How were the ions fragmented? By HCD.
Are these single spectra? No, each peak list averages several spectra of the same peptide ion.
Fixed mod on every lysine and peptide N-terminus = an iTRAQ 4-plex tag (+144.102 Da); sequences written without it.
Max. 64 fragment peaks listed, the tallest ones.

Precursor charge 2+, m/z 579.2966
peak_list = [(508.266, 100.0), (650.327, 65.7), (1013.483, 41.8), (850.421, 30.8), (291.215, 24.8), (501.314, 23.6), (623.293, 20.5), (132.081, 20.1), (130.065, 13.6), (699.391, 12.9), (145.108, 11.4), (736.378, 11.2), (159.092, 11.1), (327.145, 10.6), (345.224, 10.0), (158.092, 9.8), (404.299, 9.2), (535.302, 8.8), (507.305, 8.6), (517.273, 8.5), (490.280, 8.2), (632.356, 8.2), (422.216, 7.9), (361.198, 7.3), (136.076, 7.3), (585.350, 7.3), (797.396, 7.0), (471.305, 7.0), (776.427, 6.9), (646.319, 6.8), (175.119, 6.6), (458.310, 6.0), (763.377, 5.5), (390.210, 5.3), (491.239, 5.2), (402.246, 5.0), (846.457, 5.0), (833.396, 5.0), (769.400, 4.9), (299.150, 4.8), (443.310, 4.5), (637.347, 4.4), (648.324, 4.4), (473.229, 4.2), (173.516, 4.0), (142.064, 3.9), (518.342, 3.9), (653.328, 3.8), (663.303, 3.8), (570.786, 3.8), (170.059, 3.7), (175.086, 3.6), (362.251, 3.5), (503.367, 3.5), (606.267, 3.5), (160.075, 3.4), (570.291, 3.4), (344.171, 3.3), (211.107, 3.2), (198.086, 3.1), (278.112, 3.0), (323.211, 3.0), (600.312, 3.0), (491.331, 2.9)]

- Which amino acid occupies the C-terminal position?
  Arginine, written R.

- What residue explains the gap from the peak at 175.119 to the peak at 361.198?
  The two peaks differ by 186.079; this matches tryptophan (W), residue mass 186.079.

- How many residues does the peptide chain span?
  7 residues in total.

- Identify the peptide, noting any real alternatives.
  YNLDFWR
Match confidence: 0.99
Other possibilities: none close

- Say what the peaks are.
  136.08 = Imm-Y | 145.11 = tag ion | 158.09 = y1-NH3 | 159.09 = Imm-W | 175.12 = y1 | 344.17 = y2-NH3 | 361.20 = y2 | 422.22 = b2 | 491.24 = y3-NH3 | 507.31 = a3 | 508.27 = y3 | 535.30 = b3 | 570.29 = parent-H2O^2 | 570.79 = parent-NH3^2 | 606.27 = y4-NH3 | 623.29 = y4 | 650.33 = b4 | 736.38 = y5 | 769.40 = a5 | 797.40 = b5 | 833.40 = y6-NH3 | 850.42 = y6

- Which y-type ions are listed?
  y1, y2, y3, y4, y5 and y6.

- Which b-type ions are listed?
  b2, b3, b4 and b5.

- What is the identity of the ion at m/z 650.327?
  mz=650.327; ion=b4; description=the first 4 residues (YNLD), charge 1+